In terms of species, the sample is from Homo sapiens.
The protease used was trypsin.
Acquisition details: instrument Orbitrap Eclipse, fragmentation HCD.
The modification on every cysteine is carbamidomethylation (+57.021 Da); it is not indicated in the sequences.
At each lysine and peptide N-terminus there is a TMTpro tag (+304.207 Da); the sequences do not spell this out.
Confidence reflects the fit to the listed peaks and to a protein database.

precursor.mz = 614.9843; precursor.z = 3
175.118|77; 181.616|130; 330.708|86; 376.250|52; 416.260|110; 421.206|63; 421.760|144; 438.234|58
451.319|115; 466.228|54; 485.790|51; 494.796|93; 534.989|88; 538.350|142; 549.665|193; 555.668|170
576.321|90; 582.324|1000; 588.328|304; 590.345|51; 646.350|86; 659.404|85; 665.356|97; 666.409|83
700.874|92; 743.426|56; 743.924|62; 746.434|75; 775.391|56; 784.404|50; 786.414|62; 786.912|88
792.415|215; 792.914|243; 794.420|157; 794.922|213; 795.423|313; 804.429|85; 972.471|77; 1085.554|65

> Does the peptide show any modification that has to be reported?
Yes. To be listed: phosphorylation on S5.

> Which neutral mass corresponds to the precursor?
Evaluating 3 × (m/z − 1.00728) gives 1841.931 Da.

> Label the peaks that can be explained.
y_1 175.118
y_4 416.260
y_6 646.350
y_7 775.391
b_1 376.250
b_3++ 330.708
y_9-H3PO4 972.471
y_10-H3PO4 1085.554
b_5-H3PO4++ 421.760
b_6-H3PO4++ 485.790
b_9-H3PO4++ 665.356
b_10-H3PO4++ 700.874
precursor-H3PO4+++ 582.324

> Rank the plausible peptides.
AQRLS[Phospho]QETEALGR (99%)

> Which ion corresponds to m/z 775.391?
The ion at m/z 775.391 is y_7, corresponding to the last 7 residues (ETEALGR), charge 1+.